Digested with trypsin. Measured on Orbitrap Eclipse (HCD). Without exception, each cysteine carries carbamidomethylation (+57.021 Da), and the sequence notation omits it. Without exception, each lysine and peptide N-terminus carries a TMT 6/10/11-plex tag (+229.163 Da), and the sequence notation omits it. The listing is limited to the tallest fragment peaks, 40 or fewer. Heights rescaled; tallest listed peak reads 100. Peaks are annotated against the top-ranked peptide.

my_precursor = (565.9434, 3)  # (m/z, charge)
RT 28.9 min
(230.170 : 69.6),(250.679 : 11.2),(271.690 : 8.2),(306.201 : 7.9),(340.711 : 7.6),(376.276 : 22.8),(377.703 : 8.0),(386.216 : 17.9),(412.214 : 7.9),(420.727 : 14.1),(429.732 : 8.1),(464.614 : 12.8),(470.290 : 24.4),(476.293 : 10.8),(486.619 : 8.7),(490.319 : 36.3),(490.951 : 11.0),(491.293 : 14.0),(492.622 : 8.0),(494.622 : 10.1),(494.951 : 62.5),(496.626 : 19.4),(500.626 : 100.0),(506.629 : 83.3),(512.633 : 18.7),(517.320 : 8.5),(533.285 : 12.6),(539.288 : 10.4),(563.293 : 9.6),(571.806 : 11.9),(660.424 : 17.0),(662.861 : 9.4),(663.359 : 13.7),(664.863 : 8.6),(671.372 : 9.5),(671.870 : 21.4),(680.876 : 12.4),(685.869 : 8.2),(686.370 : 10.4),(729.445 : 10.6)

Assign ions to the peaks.
* 376.276 = y(1)+ +K
* 490.319 = y(2)+ +N
* 660.424 = y(4)+ +GI
* 271.690 = b(2)++ +RR
* 729.445 = y(5)-H3PO4+
* 386.216 = b(4)-H3PO4++
* 533.285 = precursor-H3PO4+++
* 230.170 = cleaved tag

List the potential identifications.
RRCS[+79.9663]S[+79.9663]GINK
Reliability: 99%
Other possibilities: nothing close

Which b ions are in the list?
b2.

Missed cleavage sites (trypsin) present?
After R1 and R2; 2 in total.

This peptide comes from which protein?
Regulator of chromosome condensation, putative (PF3D7_0418600, Q8I1Q1), residues 1902 to 1910.